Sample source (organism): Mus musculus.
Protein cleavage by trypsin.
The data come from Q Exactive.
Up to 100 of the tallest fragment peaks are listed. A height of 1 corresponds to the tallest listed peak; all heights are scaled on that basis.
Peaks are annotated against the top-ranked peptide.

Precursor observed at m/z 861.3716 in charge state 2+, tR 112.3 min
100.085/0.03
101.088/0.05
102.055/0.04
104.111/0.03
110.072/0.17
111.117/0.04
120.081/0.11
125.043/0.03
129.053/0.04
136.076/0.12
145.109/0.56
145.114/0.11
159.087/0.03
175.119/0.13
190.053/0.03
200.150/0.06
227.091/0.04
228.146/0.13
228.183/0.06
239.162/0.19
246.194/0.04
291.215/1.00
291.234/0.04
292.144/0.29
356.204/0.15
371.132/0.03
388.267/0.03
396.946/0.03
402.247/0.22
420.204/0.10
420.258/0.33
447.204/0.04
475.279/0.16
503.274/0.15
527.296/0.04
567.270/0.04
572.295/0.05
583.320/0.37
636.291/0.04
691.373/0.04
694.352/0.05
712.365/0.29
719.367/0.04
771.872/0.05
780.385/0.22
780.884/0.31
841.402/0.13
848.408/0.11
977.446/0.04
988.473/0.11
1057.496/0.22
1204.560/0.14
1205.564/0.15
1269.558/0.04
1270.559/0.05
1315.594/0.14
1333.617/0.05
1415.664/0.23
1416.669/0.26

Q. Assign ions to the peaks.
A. 102.055 immonium E, 120.081 immonium F, 136.076 immonium Y, 145.109 intact tag, 291.215 y1, 292.144 b1, 356.204 b2-CH4SO, 402.247 y2-H2O, 420.204 b2, 420.258 y2, 503.274 b3-CH4SO, 567.270 b3, 583.320 y3, 636.291 b4-H3PO4, 694.352 y4-H2O, 712.365 y4, 841.402 y5, 988.473 y6, 1057.496 y7-H3PO4, 1204.560 y8-H3PO4, 1205.564 y8-H3PO4 M+1

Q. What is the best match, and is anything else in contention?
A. {"[iTRAQ4plex]-M[Oxidation]QFS[Phospho]FEEYEK[iTRAQ4plex]": 0.99}

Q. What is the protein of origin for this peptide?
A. IQ motif and SEC7 domain-containing protein 2 (Iqsec2, Q5DU25), residues 380 to 389.

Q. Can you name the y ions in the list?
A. y1, y2, y3, y4, y5 and y6.

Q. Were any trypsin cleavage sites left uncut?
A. No.